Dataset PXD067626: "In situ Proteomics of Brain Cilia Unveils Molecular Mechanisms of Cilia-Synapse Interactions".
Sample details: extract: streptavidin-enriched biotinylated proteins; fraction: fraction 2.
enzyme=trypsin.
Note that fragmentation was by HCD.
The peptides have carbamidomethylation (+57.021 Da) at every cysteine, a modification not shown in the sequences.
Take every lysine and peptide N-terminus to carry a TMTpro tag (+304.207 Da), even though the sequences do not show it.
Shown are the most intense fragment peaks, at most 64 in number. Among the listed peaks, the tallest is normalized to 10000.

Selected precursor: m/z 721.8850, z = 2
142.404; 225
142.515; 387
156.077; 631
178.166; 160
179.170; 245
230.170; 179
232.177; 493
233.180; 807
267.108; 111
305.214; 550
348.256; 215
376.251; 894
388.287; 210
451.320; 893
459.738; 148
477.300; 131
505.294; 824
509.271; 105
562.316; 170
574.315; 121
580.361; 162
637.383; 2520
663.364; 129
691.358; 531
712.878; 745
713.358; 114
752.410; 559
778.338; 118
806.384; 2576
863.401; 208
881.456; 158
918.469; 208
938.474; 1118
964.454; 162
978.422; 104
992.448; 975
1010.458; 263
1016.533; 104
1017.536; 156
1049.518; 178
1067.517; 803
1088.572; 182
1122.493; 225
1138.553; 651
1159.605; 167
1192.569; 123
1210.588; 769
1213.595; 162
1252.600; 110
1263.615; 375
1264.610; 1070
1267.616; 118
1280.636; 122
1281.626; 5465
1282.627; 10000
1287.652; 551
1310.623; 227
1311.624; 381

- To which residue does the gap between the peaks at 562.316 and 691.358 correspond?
  They sit 129.042 apart, and that matches glutamate (E) (residue mass 129.043).

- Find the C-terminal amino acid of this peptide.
  K, lysine.

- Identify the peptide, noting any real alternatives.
    AEGEDGEK - 99%

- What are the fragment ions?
  806.384	b5
637.383	y3
938.474	y6
992.448	b7
376.251	b1
451.320	y1
505.294	b2
1067.517	y7
712.878	precursor-H2O++
752.410	y4
305.214	tag ion
691.358	b4
348.256	a1
863.401	b6
562.316	b3
964.454	a7
580.361	y2
881.456	y5
477.300	a2
663.364	a4

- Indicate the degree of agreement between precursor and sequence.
  Theoretical m/z 721.8846; mass error +0.6 ppm.

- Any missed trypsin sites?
  Count: 0.

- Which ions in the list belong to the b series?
  b1, b2, b3, b4, b5, b6 and b7.

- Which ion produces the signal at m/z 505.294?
  m/z 505.294 = b2; the first 2 residues (AE), charge 1+.